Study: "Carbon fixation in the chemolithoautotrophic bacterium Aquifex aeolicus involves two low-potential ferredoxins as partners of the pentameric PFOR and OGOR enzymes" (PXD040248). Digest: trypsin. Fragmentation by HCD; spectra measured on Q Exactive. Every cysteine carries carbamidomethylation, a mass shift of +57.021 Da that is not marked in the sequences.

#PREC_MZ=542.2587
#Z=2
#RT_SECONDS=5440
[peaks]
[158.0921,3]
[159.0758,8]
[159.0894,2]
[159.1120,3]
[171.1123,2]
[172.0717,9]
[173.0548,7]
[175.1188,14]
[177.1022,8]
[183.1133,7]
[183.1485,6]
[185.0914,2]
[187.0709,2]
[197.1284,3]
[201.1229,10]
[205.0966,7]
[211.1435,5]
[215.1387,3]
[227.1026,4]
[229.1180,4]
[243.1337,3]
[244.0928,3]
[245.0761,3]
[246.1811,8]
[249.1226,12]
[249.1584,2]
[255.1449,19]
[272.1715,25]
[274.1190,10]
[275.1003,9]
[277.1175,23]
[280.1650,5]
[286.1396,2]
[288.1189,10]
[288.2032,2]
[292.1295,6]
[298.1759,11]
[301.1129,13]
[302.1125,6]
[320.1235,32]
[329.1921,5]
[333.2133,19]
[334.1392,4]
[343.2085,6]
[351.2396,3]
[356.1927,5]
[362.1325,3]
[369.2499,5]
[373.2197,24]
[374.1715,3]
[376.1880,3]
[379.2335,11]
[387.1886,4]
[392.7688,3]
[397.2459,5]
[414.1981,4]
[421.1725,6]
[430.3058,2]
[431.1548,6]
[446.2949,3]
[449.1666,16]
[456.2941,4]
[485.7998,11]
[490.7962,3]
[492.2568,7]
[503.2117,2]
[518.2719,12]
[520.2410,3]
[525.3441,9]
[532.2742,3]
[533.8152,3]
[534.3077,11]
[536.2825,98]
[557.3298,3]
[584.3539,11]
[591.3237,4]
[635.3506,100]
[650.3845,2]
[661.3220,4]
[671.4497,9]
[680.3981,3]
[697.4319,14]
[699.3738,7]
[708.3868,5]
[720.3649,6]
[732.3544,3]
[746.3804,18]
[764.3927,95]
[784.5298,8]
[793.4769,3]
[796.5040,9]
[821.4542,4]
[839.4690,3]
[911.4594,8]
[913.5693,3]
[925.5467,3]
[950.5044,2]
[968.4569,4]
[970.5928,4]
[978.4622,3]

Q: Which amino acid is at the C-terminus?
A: R, arginine.

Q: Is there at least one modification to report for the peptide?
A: No modification to report.

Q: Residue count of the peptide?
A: 9 amino acid residues.

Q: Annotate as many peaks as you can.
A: {"175.1188": "y(1)+ +R", "272.1715": "y(2)+ +P", "373.2197": "y(3)+ +T", "536.2825": "y(4)+ +Y", "635.3506": "y(5)+ +V", "764.3927": "y(6)+ +E", "911.4594": "y(7)+ +F", "173.0548": "b(2)+ +DG", "320.1235": "b(3)+ +F", "449.1666": "b(4)+ +E", "158.0921": "y(1)-NH3+", "255.1449": "y(2)-NH3+", "356.1927": "y(3)-NH3+", "518.2719": "y(4)-H2O+", "746.3804": "y(6)-H2O+", "302.1125": "b(3)-H2O+", "431.1548": "b(4)-H2O+", "292.1295": "a(3)+", "421.1725": "a(4)+", "177.1022": "int(GF-CO)", "201.1229": "int(EV-CO)", "205.0966": "int(GF)", "229.1180": "int(EV)", "249.1226": "int(FE-CO)", "277.1175": "int(FE)", "334.1392": "int(GFE)", "376.1880": "int(FEV)"}

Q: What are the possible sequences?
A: DGFEVYTPR (0.99)

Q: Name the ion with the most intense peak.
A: Ion: y(5)+. m/z: 635.3506. Corresponds to the last 5 residues (VYTPR), charge 1+.

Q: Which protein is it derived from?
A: Ketol-acid reductoisomerase (NADP(+)) (ilvC, O67289), residues 60 to 68.